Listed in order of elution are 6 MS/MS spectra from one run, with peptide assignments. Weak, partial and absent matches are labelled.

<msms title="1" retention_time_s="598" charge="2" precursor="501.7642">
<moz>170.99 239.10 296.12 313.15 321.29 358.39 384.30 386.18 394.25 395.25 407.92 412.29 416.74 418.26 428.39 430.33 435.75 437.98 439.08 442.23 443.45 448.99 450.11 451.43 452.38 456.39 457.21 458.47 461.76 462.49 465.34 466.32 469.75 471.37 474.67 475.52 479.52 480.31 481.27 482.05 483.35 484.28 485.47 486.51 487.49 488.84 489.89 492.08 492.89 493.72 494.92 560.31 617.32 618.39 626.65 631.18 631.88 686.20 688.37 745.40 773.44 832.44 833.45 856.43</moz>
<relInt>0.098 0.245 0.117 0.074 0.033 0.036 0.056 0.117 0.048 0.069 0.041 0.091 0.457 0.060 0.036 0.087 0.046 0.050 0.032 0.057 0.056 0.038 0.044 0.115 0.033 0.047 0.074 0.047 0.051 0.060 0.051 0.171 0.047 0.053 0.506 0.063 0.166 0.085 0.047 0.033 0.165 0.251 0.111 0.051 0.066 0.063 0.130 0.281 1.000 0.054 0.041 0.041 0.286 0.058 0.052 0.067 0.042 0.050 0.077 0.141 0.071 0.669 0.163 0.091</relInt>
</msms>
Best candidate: AVSGAGNEAVK
Confidence in the match: very strong
Formula: C41H71N13O16
Protein match: Aspartate-semialdehyde dehydrogenase (asd, Q04797)
Peak labels:
mz,ion
492.89,precursor-H2O++
832.44,y9+
416.74,y9++
617.32,y6+
466.32,y10++
833.45,y9+ iso1
745.40,y8+
386.18,b5+
170.99,b2+
856.43,b10+
688.37,y7+
618.39,y6+ iso1
560.31,y5+

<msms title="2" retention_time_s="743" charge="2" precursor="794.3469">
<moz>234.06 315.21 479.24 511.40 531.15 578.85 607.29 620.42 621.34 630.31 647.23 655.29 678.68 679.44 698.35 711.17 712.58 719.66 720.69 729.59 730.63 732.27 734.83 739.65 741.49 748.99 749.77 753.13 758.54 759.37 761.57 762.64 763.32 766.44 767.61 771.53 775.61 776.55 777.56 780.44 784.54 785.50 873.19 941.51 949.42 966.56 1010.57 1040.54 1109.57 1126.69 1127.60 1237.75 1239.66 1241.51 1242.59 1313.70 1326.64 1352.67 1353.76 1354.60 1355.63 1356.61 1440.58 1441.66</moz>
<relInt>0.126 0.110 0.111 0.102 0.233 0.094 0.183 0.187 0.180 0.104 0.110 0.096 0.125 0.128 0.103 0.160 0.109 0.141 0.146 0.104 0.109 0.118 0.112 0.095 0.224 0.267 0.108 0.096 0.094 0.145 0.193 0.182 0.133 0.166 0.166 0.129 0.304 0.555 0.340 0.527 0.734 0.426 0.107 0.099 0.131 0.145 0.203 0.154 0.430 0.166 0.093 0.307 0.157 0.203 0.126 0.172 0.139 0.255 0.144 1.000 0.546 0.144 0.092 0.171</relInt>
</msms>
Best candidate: AC[+57.0215]TEC[+57.0215]GERNYISK
Confidence in the match: very strong
Formula: C63H102N20O24S2
Protein match: Large ribosomal subunit protein bL33A (rpmGA, P56849)
Peak labels:
mz,ion
1354.60,b11+
1355.63,b11+ iso1
780.44,y6+
1109.57,y9-NH3+
1241.51,b10+
607.29,y5-NH3+
1441.66,b12+
1126.69,y9+
966.56,y8+
949.42,y8-NH3+
234.06,y2+
1242.59,b10+ iso1
315.21,b3-H2O+
1127.60,y9+ iso1

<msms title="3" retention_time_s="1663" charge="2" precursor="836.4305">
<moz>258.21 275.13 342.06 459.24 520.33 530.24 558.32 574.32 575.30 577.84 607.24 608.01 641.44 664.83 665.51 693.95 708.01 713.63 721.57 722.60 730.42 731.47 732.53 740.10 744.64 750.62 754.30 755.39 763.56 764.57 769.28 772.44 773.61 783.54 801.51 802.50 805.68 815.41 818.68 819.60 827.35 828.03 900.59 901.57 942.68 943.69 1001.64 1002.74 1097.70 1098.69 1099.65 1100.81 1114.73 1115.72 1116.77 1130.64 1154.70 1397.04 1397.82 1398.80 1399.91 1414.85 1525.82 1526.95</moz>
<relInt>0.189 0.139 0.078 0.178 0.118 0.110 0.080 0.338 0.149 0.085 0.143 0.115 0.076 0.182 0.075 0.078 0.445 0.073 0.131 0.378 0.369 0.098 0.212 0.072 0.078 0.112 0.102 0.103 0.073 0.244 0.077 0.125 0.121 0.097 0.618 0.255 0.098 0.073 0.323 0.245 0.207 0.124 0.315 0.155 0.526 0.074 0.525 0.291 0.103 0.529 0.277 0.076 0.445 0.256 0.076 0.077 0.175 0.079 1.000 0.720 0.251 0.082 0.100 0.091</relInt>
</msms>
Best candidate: VEDN[+0.9840]VLTVARPSDQK
Confidence in the match: very strong
Formula: C70H118N20O27
Protein match: Large ribosomal subunit protein uL6 (rplF, P46898)
Peak labels:
mz,ion
1397.82,b13+
1398.80,b13+ iso1
801.51,y7+
1098.69,b10+
942.68,b9+
1001.64,y9+
1114.73,y10+
722.60,y13++
730.42,y6+
574.32,y5+
900.59,y8+
1002.74,y9+ iso1
1099.65,b10+ iso1
1115.72,y10+ iso1
802.50,y7+ iso1
827.35,precursor-H2O++
258.21,y2-NH3+
459.24,b4+
901.57,y8+ iso1
575.30,y5+ iso1
275.13,y2+
772.44,b7+
530.24,a5+
755.39,b7-NH3+
1097.70,y10-NH3+
1525.82,b14+
731.47,y6+ iso1
783.54,y7-H2O+
1526.95,b14+ iso1
558.32,b5+
943.69,b9+ iso1
763.56,b14++

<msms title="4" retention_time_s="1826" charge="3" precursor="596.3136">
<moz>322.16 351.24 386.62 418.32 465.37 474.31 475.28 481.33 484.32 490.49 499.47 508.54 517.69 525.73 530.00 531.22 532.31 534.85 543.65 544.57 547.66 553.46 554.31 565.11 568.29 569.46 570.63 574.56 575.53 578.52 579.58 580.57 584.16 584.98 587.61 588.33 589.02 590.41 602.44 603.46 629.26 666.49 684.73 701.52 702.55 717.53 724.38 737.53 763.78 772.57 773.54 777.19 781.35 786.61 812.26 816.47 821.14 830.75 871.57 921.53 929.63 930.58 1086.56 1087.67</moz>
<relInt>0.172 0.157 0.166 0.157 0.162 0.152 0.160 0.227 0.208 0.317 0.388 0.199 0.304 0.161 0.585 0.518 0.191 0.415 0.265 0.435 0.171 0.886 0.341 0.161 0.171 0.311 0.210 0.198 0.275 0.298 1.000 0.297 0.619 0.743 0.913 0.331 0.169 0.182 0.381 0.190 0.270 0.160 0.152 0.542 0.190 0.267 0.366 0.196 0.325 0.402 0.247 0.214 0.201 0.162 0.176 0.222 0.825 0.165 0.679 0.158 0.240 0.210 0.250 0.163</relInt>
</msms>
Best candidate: ELRDDLGSQ[+0.9840]AVALRDK
Confidence in the match: strong
Formula: C74H127N23O28
Protein match: Uncharacterized protein YtxH (ytxH, P40780)
Peak labels:
mz,ion
553.46,y15+++
821.14,b15++
701.52,y6+
772.57,y7+
602.44,y5+
763.78,b14++
629.26,b5+ or b12++
1086.56,b10+
773.54,y7+ iso1
781.35,b7-H2O+
508.54,b9++
603.46,y5+ iso1
702.55,y6+ iso1
590.41,precursor-H2O+++
1087.67,b10+ iso1
418.32,y3+
351.24,y6++

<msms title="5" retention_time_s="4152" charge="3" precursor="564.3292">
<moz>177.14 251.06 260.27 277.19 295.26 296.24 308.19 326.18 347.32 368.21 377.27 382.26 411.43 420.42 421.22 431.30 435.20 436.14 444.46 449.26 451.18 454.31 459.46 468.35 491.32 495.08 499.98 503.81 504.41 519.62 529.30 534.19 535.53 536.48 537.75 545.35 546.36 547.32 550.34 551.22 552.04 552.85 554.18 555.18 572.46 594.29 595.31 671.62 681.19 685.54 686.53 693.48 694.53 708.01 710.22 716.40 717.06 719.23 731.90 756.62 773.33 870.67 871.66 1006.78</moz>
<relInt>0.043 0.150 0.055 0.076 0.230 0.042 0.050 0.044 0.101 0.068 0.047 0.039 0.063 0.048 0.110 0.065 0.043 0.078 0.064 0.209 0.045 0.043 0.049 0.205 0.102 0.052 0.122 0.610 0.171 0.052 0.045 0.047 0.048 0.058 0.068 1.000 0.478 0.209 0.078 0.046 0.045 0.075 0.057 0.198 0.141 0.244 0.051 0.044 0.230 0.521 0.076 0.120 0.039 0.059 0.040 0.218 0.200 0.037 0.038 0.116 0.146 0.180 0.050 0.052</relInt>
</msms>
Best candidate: [+26.0157]-VELPEVQNAIQIALK
Confidence in the match: moderate
Peak labels:
mz,ion
503.81,b9++
685.54,y6+
594.29,b5+
681.19,b12++
716.40,b13++
468.35,b8++
870.67,y8+
773.33,b14++
572.46,y5+
499.98,y9++
693.48,b6+
756.62,y7+
347.32,b6++
686.53,y6+ iso1
368.21,b3+
444.46,y4+
411.43,b7++
260.27,y2+
595.31,b5+ iso1
871.66,y8+ iso1
694.53,b6+ iso1
719.23,y13++

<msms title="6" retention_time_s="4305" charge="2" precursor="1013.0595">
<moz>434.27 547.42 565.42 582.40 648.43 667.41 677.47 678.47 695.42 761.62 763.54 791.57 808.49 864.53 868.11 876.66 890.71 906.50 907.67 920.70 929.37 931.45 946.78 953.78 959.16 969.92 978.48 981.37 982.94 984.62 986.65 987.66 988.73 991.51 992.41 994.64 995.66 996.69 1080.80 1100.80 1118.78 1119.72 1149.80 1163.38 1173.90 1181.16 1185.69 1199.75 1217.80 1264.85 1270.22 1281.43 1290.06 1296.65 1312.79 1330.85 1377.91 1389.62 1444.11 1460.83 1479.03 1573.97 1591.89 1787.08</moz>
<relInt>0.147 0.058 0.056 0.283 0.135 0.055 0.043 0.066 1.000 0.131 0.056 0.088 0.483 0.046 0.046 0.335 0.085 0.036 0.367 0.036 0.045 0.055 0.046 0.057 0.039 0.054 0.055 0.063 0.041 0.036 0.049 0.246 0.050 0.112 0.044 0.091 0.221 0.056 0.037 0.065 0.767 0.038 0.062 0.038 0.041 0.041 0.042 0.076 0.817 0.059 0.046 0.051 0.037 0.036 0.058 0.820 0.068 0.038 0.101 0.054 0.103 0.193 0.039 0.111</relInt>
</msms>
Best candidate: [+26.0157]-VIDNNIIVLEDLTLDTAK
Confidence in the match: moderate
Peak labels:
mz,ion
695.42,b6+
1330.85,y12+
1217.80,y11+
1118.78,y10+
808.49,b7+
907.67,b8+
876.66,y8+
582.40,b5+
987.66,y9-H2O+
1573.97,b14-H2O+
434.27,y4+
648.43,y6+
761.62,y7+
1787.08,y16+
1479.03,b13+
1444.11,y13+
791.57,b7-NH3+
890.71,b8-NH3+
1199.75,y11-H2O+
1377.91,b12+
678.47,b6-NH3+
1100.80,y10-H2O+
1149.80,b10+
1264.85,b11+
1312.79,y12-H2O+
547.42,y5+
565.42,b5-NH3+
667.41,a6+
1460.83,b13-H2O+
677.47,b6-H2O+
1591.89,b14+
1119.72,y10+ iso1

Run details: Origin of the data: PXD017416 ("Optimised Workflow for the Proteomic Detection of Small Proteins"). Origin (species): Bacillus subtilis subsp. subtilis str. 168. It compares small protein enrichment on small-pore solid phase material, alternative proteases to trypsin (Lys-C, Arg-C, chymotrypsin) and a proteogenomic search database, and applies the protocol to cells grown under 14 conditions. Sample details: strain: 168 trp+; material: cells (intracellular proteins); extract: Lys-C digest; method: LTQ Orbitrap Elite, CID. The proteins had been digested by trypsin. Fragmentation: CID. The fragment scans are low resolution (about ±0.5 m/z).